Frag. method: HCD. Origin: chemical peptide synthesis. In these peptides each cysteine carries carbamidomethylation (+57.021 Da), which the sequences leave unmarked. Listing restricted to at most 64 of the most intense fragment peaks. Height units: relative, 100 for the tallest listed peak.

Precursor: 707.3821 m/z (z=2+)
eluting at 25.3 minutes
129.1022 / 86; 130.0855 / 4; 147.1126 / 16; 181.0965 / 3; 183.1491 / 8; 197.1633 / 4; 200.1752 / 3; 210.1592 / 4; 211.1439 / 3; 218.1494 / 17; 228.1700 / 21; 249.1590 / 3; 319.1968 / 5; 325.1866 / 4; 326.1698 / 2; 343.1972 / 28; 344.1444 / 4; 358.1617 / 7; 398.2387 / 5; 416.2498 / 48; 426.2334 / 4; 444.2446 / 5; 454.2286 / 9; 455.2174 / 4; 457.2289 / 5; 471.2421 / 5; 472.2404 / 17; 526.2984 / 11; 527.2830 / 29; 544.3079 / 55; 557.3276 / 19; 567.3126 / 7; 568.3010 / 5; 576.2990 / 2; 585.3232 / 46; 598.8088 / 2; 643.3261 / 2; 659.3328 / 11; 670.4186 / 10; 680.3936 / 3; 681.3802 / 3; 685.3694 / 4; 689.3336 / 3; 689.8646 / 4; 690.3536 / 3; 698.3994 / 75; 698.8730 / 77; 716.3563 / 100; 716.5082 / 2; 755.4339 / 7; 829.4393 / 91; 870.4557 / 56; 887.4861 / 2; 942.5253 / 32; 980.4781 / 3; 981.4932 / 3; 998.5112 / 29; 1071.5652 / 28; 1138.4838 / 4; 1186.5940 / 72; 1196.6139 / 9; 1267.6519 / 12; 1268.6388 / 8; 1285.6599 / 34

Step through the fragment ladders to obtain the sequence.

At charge 2+, a precursor m/z of 707.3821 gives a neutral mass of 1412.750 Da.

y ions read from the C-terminal end; the starting point is water plus a proton (19.018):
y1 147.1126: +128.0948 = K
y2 218.1494: +71.0368 = A
y3 319.1968: +101.0474 = T
y4 416.2498: +97.0530 = P
y5 544.3079: +128.0581 = Q
y6 659.3328: +115.0249 = D
y7 716.3563: +57.0235 = G
y8 829.4393: +113.0830 = L/I
y9 942.5253: +113.0860 = L/I
y10 1071.5652: +129.0399 = E
y11 1186.5940: +115.0288 = D
y12 1285.6599: +99.0659 = V
Final y -> MH+: 128.10 = K

b series, N-terminal residue first, counted from a proton (1.007):
b2 228.1700: +227.1627 = a gap, perhaps K + V
b3 343.1972: +115.0272 = D
b4 472.2404: +129.0432 = E
b5 585.3232: +113.0828 = L/I
b7 755.4339: +170.1107 = a gap, perhaps A + V, or G + L/I
b8 870.4557: +115.0218 = D
b9 998.5112: +128.0555 = Q
b11 1196.6139: +198.1027 = a gap, perhaps P + T
b12 1267.6519: +71.0380 = A
From the last b ion to the whole peptide (MH+ - H2O): 128.09 = K

The peptide that matches is KVDEILGDQPTAK, with a calculated mass of 1412.751 Da. Telling L from I takes more than these masses.

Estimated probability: 99%
Interpreted peaks: 147.1126 -> y1+, 218.1494 -> y2+, 319.1968 -> y3+, 416.2498 -> y4+, 544.3079 -> y5+, 659.3328 -> y6+, 716.3563 -> y7+, 829.4393 -> y8+, 942.5253 -> y9+, 1071.5652 -> y10+, 1186.5940 -> y11+, 1285.6599 -> y12+, 228.1700 -> b2+, 343.1972 -> b3+, 472.2404 -> b4+, 585.3232 -> b5+, 755.4339 -> b7+, 870.4557 -> b8+, 998.5112 -> b9+, 1196.6139 -> b11+, 598.8088 -> b11++, 1267.6519 -> b12+, 129.1022 -> y1-H2O+, 130.0855 -> y1-NH3+, 398.2387 -> y4-H2O+, 526.2984 -> y5-H2O+, 527.2830 -> y5-NH3+, 1268.6388 -> y12-NH3+, 210.1592 -> b2-H2O+, 211.1439 -> b2-NH3+, 325.1866 -> b3-H2O+, 326.1698 -> b3-NH3+, 454.2286 -> b4-H2O+, 455.2174 -> b4-NH3+, 567.3126 -> b5-H2O+, 568.3010 -> b5-NH3+, 680.3936 -> b6-H2O+, 681.3802 -> b6-NH3+, 981.4932 -> b9-NH3+, 200.1752 -> a2+, 444.2446 -> a4+, 557.3276 -> a5+, 698.8730 -> p-NH3++, 344.1444 -> int VDE, 358.1617 -> int DEI, 457.2289 -> int VDEI, 471.2421 -> int DEIL